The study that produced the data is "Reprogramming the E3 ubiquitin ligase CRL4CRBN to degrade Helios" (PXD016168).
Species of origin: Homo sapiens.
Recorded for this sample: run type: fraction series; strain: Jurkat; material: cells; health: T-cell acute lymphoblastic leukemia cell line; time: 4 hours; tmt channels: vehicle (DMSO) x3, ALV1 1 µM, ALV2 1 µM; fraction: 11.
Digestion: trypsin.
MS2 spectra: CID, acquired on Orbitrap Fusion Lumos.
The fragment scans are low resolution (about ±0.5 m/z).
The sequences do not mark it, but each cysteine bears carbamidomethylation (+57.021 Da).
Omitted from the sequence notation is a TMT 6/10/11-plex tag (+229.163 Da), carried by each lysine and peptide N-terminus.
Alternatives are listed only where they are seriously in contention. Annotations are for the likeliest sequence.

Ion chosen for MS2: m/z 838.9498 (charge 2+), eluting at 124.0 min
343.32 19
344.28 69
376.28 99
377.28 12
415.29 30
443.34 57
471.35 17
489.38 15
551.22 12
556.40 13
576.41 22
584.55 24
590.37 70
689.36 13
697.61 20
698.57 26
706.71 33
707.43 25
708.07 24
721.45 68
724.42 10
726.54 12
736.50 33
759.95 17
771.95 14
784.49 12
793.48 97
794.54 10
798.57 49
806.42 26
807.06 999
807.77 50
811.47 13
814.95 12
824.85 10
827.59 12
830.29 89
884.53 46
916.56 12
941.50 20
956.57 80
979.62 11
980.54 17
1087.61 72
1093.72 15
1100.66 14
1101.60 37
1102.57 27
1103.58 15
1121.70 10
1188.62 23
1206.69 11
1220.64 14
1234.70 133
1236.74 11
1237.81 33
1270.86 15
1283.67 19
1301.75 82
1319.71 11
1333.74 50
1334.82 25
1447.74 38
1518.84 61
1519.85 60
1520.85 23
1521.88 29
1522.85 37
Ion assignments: y1 = 376.28, y2 = 489.38, y3 = 576.41, y4 = 736.50, y5 = 793.48, y6 = 956.57, y7 = 1087.61, y8 = 1234.70, y9 = 1333.74, b1 = 344.28, b2 = 443.34, b3 = 590.37, b4 = 721.45, b5 = 884.53, b6 = 941.50, b7 = 1101.60, b8 = 1188.62, b9 = 1301.75, a2 = 415.29, precursor-H2O^2+ = 830.29, y1 M+1 = 377.28, y5 M+1 = 794.54, b7 M+1 = 1102.57, y9 M+1 = 1334.82
Call: NVFMYGCSIK
Confidence in the match: 99%
Calculated monoisotopic mass: 1675.8832 Da
Precursor error: +1.1 ppm
Bonds covered: 9 of 9
Protein match: Cytosolic carboxypeptidase 1 (AGTPBP1, Q9UPW5)
Location: 1024-1033
Protein's organism: Homo sapiens